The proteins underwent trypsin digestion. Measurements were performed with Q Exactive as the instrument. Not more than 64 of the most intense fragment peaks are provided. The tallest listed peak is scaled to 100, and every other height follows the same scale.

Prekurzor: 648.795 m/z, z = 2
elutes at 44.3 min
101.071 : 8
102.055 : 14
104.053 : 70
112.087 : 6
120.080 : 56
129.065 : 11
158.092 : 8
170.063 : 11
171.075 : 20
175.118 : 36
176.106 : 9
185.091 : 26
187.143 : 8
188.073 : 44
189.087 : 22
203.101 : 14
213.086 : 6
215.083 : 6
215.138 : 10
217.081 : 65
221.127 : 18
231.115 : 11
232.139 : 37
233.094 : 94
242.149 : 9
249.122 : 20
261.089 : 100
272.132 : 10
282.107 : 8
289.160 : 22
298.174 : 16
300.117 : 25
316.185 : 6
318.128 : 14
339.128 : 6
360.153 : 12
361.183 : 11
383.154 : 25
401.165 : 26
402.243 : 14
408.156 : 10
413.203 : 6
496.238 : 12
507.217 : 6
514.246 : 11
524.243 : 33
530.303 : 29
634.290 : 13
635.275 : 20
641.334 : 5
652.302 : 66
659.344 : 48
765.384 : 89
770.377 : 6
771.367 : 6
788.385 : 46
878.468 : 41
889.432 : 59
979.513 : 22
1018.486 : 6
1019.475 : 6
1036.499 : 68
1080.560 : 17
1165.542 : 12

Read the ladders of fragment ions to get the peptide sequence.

The precursor m/z of 648.795 at charge 2+ translates to a neutral mass of 1295.575 Da.

Starting from water plus a proton (19.018), the y series reads from the C-terminus:
y1 175.118: +156.100 = R
y2 289.160: +114.042 = N
y3 402.243: +113.083 = L/I
y4 530.303: +128.060 = Q
y5 659.344: +129.041 = E
y6 788.385: +129.041 = E
y7 889.432: +101.047 = T
y8 1036.499: +147.067 = F
y9 1165.542: +129.043 = E
The last y ion falls 131.04 short of MH+, which corresponds to M

b ladder, starting at 1.007 for a proton, read from the N-terminus:
b2 261.089: +260.082 = possibly E + M (order not shown)
b3 408.156: +147.067 = F

MEFTEEQINR is the matched peptide, and its calculated mass is 1295.582 Da. These steps cannot tell L from I.

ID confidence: secure
Peak identities:
| m/z | ion |
|---|---|
| 175.118 | y1+ |
| 289.160 | y2+ |
| 402.243 | y3+ |
| 530.303 | y4+ |
| 659.344 | y5+ |
| 788.385 | y6+ |
| 889.432 | y7+ |
| 1036.499 | y8+ |
| 1165.542 | y9+ |
| 261.089 | b2+ |
| 408.156 | b3+ |
| 158.092 | y1-NH3+ |
| 272.132 | y2-NH3+ |
| 641.334 | y5-H2O+ |
| 770.377 | y6-H2O+ |
| 1018.486 | y8-H2O+ |
| 1019.475 | y8-NH3+ |
| 233.094 | a2+ |
| 221.127 | internal FT-CO |
| 242.149 | internal QI |
| 249.122 | internal FT |
| 101.071 | imm(Q) |
| 102.055 | imm(E) |
| 104.053 | imm(M) |
| 112.087 | imm(R-NH3) |
| 120.080 | imm(F) |
Likely interfering peptide: TDTTLIQYEGR [z=2] - b2+ 217.081, y2+ 232.139, b3+ 318.128, y3+ 361.183, y4+ 524.243, y5+ 652.302, y6+ 765.384, y7+ 878.468, y8+ 979.513, y9+ 1080.560